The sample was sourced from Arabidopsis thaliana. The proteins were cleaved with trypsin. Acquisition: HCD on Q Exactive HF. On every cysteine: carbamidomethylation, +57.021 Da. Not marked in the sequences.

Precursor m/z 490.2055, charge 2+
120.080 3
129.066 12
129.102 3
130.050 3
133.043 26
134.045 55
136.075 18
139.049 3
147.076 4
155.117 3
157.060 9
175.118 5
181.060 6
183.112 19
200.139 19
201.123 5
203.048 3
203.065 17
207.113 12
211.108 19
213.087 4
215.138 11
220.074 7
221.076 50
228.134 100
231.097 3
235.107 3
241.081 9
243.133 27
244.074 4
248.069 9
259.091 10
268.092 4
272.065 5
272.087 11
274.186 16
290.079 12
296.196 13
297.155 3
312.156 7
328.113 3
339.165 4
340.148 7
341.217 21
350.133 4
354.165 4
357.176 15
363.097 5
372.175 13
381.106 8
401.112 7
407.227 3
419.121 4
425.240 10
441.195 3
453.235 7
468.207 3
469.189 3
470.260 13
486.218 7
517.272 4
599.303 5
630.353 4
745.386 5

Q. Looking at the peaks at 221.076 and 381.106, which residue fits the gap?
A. It works out to 160.030, which fits cysteine (C) with carbamidomethylation (residue mass 160.031).

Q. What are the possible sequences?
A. LNLEECSD (prob. 99%)

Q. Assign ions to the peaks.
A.
133.043	immonium C(cam)
134.045	y(1)
200.139	a(2)
203.065	y(2)-H2O
211.108	b(2)-NH3
215.138	internal-LE-CO
220.074	internal-CS-CO
221.076	y(2)
228.134	b(2)
231.097	internal-EE-CO
241.081	internal-EE-H2O
243.133	internal-LE
248.069	internal-CS
259.091	internal-EE
290.079	internal-EC
339.165	internal-NLE-H2O
341.217	b(3)
354.165	internal-LEE-H2O
357.176	internal-NLE
363.097	y(3)-H2O
372.175	internal-LEE
381.106	y(3)
401.112	internal-EEC-H2O
419.121	internal-EEC
453.235	b(4)-NH3
470.260	b(4)
486.218	internal-NLEE
599.303	b(5)

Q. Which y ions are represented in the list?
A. y1, y2 and y3.

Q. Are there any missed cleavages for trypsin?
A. Missed sites: 0.

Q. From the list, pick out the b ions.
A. b2, b3, b4 and b5.

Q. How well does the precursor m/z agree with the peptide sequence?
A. The deviation from the calculated m/z of 490.2055 is 0.0 ppm.